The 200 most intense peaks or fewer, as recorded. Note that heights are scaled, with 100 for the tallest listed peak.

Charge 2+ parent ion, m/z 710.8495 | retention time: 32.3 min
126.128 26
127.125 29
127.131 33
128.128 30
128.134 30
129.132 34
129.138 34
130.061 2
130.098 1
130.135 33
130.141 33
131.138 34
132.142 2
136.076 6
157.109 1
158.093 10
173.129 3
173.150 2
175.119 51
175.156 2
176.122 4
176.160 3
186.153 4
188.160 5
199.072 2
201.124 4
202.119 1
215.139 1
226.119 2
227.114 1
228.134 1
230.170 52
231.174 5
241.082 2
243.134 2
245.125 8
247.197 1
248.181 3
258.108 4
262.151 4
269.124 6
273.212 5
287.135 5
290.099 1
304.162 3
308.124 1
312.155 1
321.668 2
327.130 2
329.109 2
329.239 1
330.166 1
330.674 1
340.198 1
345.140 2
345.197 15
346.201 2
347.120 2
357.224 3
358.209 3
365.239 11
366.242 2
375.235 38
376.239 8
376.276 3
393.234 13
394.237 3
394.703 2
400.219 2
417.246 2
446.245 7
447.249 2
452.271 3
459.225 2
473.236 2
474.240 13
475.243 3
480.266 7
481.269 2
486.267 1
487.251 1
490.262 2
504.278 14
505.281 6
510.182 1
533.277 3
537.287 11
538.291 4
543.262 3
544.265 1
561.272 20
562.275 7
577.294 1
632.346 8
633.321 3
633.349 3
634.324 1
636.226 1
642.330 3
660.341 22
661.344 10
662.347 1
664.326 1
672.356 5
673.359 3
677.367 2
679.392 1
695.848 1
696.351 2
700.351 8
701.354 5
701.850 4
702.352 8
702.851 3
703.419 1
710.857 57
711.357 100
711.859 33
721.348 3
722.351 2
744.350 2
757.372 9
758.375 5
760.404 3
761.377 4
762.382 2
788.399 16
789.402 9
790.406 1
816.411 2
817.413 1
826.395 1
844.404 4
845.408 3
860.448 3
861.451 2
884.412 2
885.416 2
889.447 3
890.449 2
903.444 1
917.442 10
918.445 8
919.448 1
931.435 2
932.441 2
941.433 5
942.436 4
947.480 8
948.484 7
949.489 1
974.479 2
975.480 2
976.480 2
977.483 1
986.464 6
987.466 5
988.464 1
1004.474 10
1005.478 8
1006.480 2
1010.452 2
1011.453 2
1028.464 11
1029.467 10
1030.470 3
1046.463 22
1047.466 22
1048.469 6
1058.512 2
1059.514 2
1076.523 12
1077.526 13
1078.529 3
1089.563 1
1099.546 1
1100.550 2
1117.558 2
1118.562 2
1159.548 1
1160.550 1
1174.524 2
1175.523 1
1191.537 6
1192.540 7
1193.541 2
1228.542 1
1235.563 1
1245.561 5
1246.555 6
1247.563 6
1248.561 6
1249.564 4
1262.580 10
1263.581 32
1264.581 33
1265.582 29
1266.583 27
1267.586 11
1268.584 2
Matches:
  [TMT6plex]-YSGYGSSDLSR, very high
Modified residues: a TMT 6/10/11-plex tag on the N-terminus; Elemental formula: C58[13C]4H94N15[15N]O22; Error: +0.8 ppm; Matched intensity: 47%; Backbone bonds with an ion: 10 of 10; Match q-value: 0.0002; Source protein: Thin, isoform C (tn, B7YZK8); Protein positions: 1061-1071; Species: Drosophila melanogaster; Measured neutral mass: 1419.684 Da
Ion assignments: 175.119 (y1 +R) | 262.151 (y2 +S) | 375.235 (y3 +L) | 490.262 (y4 +D) | 577.294 (y5 +S) | 664.326 (y6 +S) | 721.348 (y7 +G) | 884.412 (y8 +Y) | 941.433 (y9 +G) | 1028.464 (y10 +S) | 393.234 (b1 +[TMT6plex]-Y) | 480.266 (b2 +S) | 537.287 (b3 +G) | 700.351 (b4 +Y) | 757.372 (b5 +G) | 844.404 (b6 +S) | 931.435 (b7 +S) | 1046.463 (b8 +D) | 1159.548 (b9 +L) | 157.109 (y1-H2O) | 158.093 (y1-NH3) | 245.125 (y2-NH3) | 357.224 (y3-H2O) | 358.209 (y3-NH3) | 473.236 (y4-NH3) | 1010.452 (y10-H2O) | 826.395 (b6-H2O) | 365.239 (a1) | 452.271 (a2) | 672.356 (a4) | 816.411 (a6) | 903.444 (a7) | 290.099 (internal SSD) | 308.124 (internal SGY) | 347.120 (internal GSSD) | 136.076 (immonium Y) | 230.170 (tag ion) | 126.128 (reporter) | 127.125 (reporter) | 127.131 (reporter) | 128.128 (reporter) | 128.134 (reporter) | 129.132 (reporter) | 129.138 (reporter) | 130.135 (reporter) | 130.141 (reporter) | 131.138 (reporter) | 132.142 (reporter iso1) | 176.122 (y1 iso1) | 231.174 (tag ion iso1) | 366.242 (a1 iso1) | 376.239 (y3 iso1) | 394.237 (b1 iso1) | 481.269 (b2 iso1) | 538.291 (b3 iso1) | 673.359 (a4 iso1) | 701.354 (b4 iso1) | 722.351 (y7 iso1) | 758.375 (b5 iso1) | 817.413 (a6 iso1) | 845.408 (b6 iso1) | 885.416 (y8 iso1) | 932.441 (b7 iso1) | 942.436 (y9 iso1) | 1011.453 (y10-H2O iso1) | 1029.467 (y10 iso1) | 1030.470 (y10 iso2) | 1047.466 (b8 iso1) | 1048.469 (b8 iso2) | 1160.550 (b9 iso1)

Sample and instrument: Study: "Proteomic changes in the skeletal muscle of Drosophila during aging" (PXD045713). Sample origin: Drosophila melanogaster. Sample conditions: run type: fraction series; strain: w1118; material: thorax (skeletal muscle), male; mixed conditions: age 1 week and 8 weeks; fraction: 14. The digesting enzyme was trypsin. Precursors were fragmented using HCD; instrument: Orbitrap Fusion.